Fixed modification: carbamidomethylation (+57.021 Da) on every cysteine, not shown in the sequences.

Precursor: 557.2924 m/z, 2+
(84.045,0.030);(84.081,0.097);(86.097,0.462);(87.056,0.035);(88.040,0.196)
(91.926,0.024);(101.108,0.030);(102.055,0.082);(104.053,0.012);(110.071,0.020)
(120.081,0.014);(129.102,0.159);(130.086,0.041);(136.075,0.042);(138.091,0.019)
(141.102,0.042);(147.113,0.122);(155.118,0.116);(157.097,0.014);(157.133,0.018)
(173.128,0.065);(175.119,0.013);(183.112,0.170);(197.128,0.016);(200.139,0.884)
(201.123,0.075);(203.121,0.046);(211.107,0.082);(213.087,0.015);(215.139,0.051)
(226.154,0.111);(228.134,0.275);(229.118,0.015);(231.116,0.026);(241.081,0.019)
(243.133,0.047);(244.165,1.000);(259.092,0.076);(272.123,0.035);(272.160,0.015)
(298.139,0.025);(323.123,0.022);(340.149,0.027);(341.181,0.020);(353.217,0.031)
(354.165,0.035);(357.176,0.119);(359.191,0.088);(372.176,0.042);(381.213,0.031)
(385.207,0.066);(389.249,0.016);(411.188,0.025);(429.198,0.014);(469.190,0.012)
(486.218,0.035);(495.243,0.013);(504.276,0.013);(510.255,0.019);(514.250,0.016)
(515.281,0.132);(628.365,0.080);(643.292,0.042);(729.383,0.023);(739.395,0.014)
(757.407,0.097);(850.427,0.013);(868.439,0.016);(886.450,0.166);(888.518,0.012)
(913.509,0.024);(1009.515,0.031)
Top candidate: no confident match
Neutral mass: 1112.570 Da

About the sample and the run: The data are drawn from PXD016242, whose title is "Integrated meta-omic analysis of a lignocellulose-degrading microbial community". The sample: organism: SEM1b microbial consortium (Ruminiclostridium thermocellum, Coprothermobacter proteolyticus, Methanothermobacter thermautotrophicus and others); material: cells from culture; medium: spruce cellulose medium; time: 18 h. Cleaved with trypsin. Fragmentation: HCD; instrument: Q Exactive.